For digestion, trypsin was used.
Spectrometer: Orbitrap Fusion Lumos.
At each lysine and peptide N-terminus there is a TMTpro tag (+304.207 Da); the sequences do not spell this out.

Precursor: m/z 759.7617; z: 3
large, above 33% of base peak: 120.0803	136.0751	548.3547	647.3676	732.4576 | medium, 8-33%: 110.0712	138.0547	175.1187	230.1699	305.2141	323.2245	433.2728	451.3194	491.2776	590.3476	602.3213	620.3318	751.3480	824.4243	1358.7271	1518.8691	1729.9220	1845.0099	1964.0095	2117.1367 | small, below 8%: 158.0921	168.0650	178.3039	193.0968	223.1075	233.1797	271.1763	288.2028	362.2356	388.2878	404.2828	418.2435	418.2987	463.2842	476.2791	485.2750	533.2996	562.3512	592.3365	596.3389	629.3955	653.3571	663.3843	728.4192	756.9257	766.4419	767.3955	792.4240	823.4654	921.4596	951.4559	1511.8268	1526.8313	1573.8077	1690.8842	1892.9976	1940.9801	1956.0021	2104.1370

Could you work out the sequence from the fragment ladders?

The 3+ precursor ion, m/z 759.7617, has neutral mass 2276.263 Da.

y-ion ladder, read starting at the C-terminus, from H2O plus a proton (19.018):
y1 175.1187: +156.1009 = R
y2 288.2028: +113.0841 = L/I
y4 548.3547: +260.1519 = possibly F + L/I (order not shown)
y5 663.3843: +115.0296 = D
y6 792.4240: +129.0397 = E
y7 921.4596: +129.0356 = E
y? 1511.8268: +590.3672 = a gap (residues unknown)
y? 1845.0099: +333.1831 = a gap (residues unknown)
Final y -> MH+: 432.26 = Q with the terminal +304.21

b ions: N-terminus first, starting mass one proton (1.007):
b1 433.2728: +432.2655 = Q with the terminal +304.21
b2 596.3389: +163.0661 = Y
b3 653.3571: +57.0182 = G
b4 766.4419: +113.0848 = L/I
b5 823.4654: +57.0235 = G
b? 1729.9220: +906.4566 = a gap (residues unknown)

Given the precursor mass, the b ion at 823.4654 and the y ion at 921.4596 break bonds that are 533.35 apart: possibly K(+304.21) + T (order not shown)

So far the sequence reads QYGLG[gap 533.35]EED[gap 260.1519]LR, with masses in place of the unread parts. Leu and Ile weigh the same, so both are written L.

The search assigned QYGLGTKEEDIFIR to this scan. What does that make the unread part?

The gap of 533.35 is TK(tmtpro), calculated 533.350.
The gap of 260.1519 is IF, calculated 260.152.
The whole peptide comes to 2276.266 Da, against 2276.263 measured.

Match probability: 0.99
Labelled peaks:
m/z 120.0803: imm(F)
m/z 136.0751: imm(Y)
m/z 158.0921: y1-NH3
m/z 175.1187: y1
m/z 271.1763: y2-NH3
m/z 288.2028: y2
m/z 305.2141: whole tag
m/z 418.2435: y3-NH3
m/z 433.2728: b1
m/z 548.3547: y4
m/z 596.3389: b2
m/z 653.3571: b3
m/z 663.3843: y5
m/z 766.4419: b4
m/z 792.4240: y6
m/z 823.4654: b5
m/z 921.4596: y7
m/z 1511.8268: y10
m/z 1729.9220: b10
m/z 1845.0099: y13